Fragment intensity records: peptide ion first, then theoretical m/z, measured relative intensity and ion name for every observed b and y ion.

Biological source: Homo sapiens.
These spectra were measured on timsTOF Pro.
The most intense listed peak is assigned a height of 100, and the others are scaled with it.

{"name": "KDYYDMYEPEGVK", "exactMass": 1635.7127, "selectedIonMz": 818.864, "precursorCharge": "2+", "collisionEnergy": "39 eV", "data": [[529.30, 100, "y5"], [658.34, 28, "y6"], [685.28, 61, "b5"], [952.44, 51, "y8"], [1067.47, 61, "y9"], [1108.43, 22, "b8"], [1393.60, 28, "y11"], [1490.61, 28, "b12"]]}

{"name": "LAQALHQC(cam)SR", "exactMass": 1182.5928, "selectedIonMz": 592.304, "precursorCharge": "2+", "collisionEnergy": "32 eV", "data": [[384.22, 27, "b4"], [422.18, 27, "y3"], [550.24, 29, "y4"], [634.37, 30, "b6"], [687.30, 100, "y5"], [762.43, 28, "b7"], [800.38, 21, "y6"], [871.42, 27, "y7"], [1070.52, 26, "y9"]]}

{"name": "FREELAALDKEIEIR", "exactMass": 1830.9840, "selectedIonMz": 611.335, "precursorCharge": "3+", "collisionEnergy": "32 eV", "data": [[288.20, 62, "y2"], [394.24, 60, "y6 2+"], [417.25, 20, "y3"], [433.22, 68, "b3"], [451.75, 54, "y7 2+"], [508.29, 83, "y8 2+"], [530.33, 68, "y4"], [543.81, 47, "y9 2+"], [562.26, 53, "b4"], [651.84, 91, "b11 2+"], [659.37, 62, "y5"], [675.35, 38, "b5"], [708.38, 39, "b12 2+"], [746.38, 100, "b6"], [764.91, 70, "y13 2+"], [772.90, 27, "b13 2+"], [787.47, 44, "y6"], [817.42, 64, "b7"], [829.44, 72, "b14 2+"], [902.49, 32, "y7"], [930.50, 49, "b8"], [1015.58, 25, "y8"], [1045.53, 30, "b9"], [1086.62, 34, "y9"], [1173.63, 32, "b10"]]}

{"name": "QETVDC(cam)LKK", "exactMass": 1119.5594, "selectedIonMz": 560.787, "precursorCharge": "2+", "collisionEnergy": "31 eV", "data": [[388.29, 69, "y3"], [548.32, 85, "y4"], [573.25, 54, "b5"], [663.35, 99, "y5"], [733.28, 36, "b6"], [762.42, 35, "y6"], [863.47, 64, "y7"], [974.46, 100, "b8"], [992.51, 33, "y8"]]}

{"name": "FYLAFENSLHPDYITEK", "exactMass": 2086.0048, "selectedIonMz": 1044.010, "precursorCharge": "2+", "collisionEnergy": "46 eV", "data": [[311.14, 29, "b2"], [377.20, 27, "y3"], [424.22, 52, "b3"], [490.29, 21, "y4"], [495.26, 30, "b4"], [642.33, 29, "b5"], [653.35, 27, "y5"], [768.38, 3, "y6"], [771.37, 25, "b6"], [865.43, 100, "y7"], [885.41, 41, "b7"], [972.45, 21, "b8"], [1002.49, 29, "y8"], [1085.53, 13, "b9"], [1115.57, 11, "y9"], [1202.61, 14, "y10"], [1222.59, 11, "b10"], [1316.65, 18, "y11"], [1319.64, 28, "b11"], [1445.69, 49, "y12"], [1592.76, 17, "y13"], [1663.80, 11, "y14"]]}

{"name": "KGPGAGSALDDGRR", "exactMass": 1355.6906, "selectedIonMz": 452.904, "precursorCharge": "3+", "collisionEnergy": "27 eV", "data": [[388.24, 66, "y3"], [411.24, 57, "b5"], [468.26, 26, "b6"], [503.27, 45, "y4"], [509.26, 61, "y10 2+"], [537.77, 59, "y11 2+"], [586.29, 44, "y12 2+"], [614.81, 100, "y13 2+"], [618.30, 30, "y5"], [626.33, 38, "b8"], [731.38, 34, "y6"], [802.42, 46, "y7"], [854.44, 45, "b10"], [889.45, 45, "y8"], [969.46, 27, "b11"], [1074.53, 47, "y11"]]}

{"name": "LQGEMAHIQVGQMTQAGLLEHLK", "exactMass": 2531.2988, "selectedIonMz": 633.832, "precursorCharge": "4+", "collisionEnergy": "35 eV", "data": [[397.26, 51, "y3"], [504.75, 48, "b9 2+"], [526.30, 51, "y4"], [554.28, 51, "b10 2+"], [620.84, 42, "y11 2+"], [639.38, 66, "y5"], [646.82, 56, "b12 2+"], [752.47, 31, "y6"], [767.35, 14, "b7"], [809.49, 39, "y7"], [862.42, 36, "b16 2+"], [880.43, 43, "b8"], [880.53, 100, "y8"], [1008.49, 26, "b9"], [1008.58, 47, "y9"], [1068.53, 38, "b20 2+"], [1107.56, 38, "b10"], [1109.63, 32, "y10"], [1164.58, 17, "b11"], [1292.64, 66, "b12"]]}

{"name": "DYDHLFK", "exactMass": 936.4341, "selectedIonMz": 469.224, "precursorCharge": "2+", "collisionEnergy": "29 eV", "data": [[294.18, 85, "y2"], [394.12, 87, "b3"], [407.27, 82, "y3"], [531.18, 100, "b4"], [544.32, 66, "y4"], [644.27, 51, "b5"], [659.35, 87, "y5"], [791.34, 99, "b6"]]}

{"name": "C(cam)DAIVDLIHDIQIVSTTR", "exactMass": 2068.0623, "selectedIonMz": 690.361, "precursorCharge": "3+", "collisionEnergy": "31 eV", "data": [[347.10, 48, "b3"], [377.21, 49, "y3"], [460.19, 51, "b4"], [464.25, 61, "y4"], [563.31, 46, "y5"], [576.77, 61, "b10 2+"], [585.32, 42, "y10 2+"], [674.28, 41, "b6"], [676.40, 30, "y6"], [698.40, 58, "y12 2+"], [755.91, 75, "y13 2+"], [787.37, 32, "b7"], [804.46, 32, "y7"], [805.45, 25, "y14 2+"], [861.99, 30, "y15 2+"], [897.51, 100, "y16 2+"], [900.45, 39, "b8"], [917.54, 32, "y8"], [955.02, 56, "y17 2+"], [1032.57, 34, "y9"], [1169.63, 16, "y10"], [1282.71, 12, "y11"]]}